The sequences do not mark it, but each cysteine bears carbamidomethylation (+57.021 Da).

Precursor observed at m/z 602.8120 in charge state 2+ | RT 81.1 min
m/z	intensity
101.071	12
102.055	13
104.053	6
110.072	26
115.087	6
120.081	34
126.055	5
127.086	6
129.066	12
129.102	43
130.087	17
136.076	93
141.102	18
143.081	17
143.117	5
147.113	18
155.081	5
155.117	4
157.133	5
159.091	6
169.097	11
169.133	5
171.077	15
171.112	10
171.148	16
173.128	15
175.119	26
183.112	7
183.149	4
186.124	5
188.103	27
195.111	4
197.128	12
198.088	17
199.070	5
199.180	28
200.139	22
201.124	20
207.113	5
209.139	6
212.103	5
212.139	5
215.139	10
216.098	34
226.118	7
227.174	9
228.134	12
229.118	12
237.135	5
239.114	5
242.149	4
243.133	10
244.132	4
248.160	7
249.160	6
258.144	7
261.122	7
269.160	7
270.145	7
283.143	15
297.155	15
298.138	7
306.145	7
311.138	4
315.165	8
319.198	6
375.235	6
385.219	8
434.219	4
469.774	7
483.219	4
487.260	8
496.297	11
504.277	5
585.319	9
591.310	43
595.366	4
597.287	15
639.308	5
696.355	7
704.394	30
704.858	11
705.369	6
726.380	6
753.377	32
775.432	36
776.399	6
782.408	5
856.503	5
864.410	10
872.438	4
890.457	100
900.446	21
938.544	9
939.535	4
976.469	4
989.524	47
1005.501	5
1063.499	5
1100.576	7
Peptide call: NTVDAISESLR, 99%
Formula: C49H85N15O20 | Monoisotopic mass: 1203.6095 Da | Precursor mass error: -0.1 ppm | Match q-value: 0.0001 | Source protein: Polycystin-2 (Pkd2, O35245) | Species: Mus musculus | Neutral mass: 1203.609 Da | Order not fixed by the main ion series: N1-T2, S9-L10
Assignments: 102.055: immonium E | 175.119: y1 | 188.103: a2 | 198.088: b2-H2O | 199.070: b2-NH3 | 216.098: b2 | 297.155: b3-H2O | 298.138: b3-NH3 | 315.165: b3 | 375.235: y3 | 483.219: b5-H2O | 504.277: y4 | 591.310: y5 | 597.287: b6-NH3 | 704.394: y6 | 775.432: y7 | 890.457: y8 | 989.524: y9

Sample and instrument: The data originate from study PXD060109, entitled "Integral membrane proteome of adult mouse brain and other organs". Sample organism: Mus musculus. Sample details: genotype: wild type; material: bladder; extract: integral membrane fraction (carbonate-extracted); time: adult. Cleaved with trypsin.